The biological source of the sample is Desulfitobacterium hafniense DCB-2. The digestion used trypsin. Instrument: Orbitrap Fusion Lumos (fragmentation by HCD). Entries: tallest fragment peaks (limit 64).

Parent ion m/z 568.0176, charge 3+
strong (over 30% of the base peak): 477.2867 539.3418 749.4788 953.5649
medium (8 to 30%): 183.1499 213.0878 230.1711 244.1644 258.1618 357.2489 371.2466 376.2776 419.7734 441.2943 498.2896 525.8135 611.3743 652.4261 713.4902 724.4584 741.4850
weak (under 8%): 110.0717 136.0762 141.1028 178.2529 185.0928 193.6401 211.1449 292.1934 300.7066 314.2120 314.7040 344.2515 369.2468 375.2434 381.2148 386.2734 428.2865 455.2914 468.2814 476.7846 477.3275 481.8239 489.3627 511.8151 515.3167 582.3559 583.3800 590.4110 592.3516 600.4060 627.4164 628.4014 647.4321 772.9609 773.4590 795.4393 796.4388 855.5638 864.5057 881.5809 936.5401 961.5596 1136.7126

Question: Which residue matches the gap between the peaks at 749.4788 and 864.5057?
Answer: Gap: 115.0269 | Match: aspartate (D) | Residue mass: 115.0269

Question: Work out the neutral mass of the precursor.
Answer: By the relation M = (m/z − 1.00728) × 3, M is 1701.031 Da.

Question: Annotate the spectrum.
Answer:
136.08	Y immonium
183.15	int LP-CO
185.09	int PD-CO
193.64	b1(2+)
211.14	int LP
213.09	int PD
230.17	whole tag
258.16	b2(2+)
314.70	b3(2+)
371.25	b4(2+)
375.24	y4(2+)
376.28	y1
386.27	b1
419.77	b5(2+)
468.28	b6-H2O(2+)
477.29	b6(2+)
498.29	b2-NH3
515.32	b2
525.81	b7(2+)
539.34	y2
582.36	b8(2+)
600.41	a3
611.37	b3-NH3
628.40	b3
652.43	y3
713.49	a4
724.46	b4-NH3
741.49	b4
749.48	y4
864.51	y5
936.54	b6-NH3
953.56	b6
961.56	y6

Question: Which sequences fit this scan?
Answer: [TMT6plex]-REILPDPIYK[TMT6plex]
P(correct): 99%

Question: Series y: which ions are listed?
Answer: y1, y2, y3, y4, y5 and y6.

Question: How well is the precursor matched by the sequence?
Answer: A theoretical m/z of 568.0150 puts the error at +4.6 ppm.